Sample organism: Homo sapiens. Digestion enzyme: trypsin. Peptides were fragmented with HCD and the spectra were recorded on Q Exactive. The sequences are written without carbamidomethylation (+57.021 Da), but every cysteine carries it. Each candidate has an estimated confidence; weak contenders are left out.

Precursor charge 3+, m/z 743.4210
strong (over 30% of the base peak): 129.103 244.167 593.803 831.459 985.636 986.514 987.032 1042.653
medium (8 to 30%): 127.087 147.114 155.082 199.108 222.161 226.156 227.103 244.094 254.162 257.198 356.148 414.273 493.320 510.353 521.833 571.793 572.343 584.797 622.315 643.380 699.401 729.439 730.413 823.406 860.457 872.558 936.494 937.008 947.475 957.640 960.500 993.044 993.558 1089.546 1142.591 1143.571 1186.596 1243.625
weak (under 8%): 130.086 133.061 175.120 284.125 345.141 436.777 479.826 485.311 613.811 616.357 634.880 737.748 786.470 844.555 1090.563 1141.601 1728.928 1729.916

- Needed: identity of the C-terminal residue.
  Lysine [K].

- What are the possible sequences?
  KKPRPPPALGPEETSASAGLPK
Confidence: 99%
Alternatives: n/a

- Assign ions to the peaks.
  - 127.087: int. GP-CO
- 129.103: b2++
- 130.086: y1-NH3
- 147.114: y1
- 155.082: int. GP
- 199.108: int. PE-CO
- 226.156: y2-H2O
- 227.103: int. PE
- 244.167: y2
- 254.162: int. PR
- 257.198: b2
- 284.125: int. GPE
- 356.148: int. PEE
- 414.273: y4
- 436.777: b8++
- 485.311: y5
- 493.320: b9++
- 510.353: b4
- 521.833: b10++
- 572.343: y6
- 584.797: y12-H2O++
- 593.803: y12++
- 616.357: int. PRPPPA
- 622.315: y13++
- 634.880: b12++
- 643.380: y7
- 699.401: b13++
- 730.413: y8
- 737.748: parent-NH3+++
- 831.459: y9
- 844.555: a8
- 872.558: b8
- 957.640: a9
- 960.500: y10
- 985.636: b9
- 993.044: b20++
- 1042.653: b10
- 1089.546: y11
- 1186.596: y12
- 1243.625: y13

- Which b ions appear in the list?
  b2, b4, b8, b9, b10, b12, b13 and b20.

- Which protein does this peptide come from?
  Protein SET (SET, Q01105), residues 14 to 35.

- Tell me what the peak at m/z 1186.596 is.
  The m/z 1186.596 peak is y12, meaning the last 12 residues (PEETSASAGLPK), charge 1+.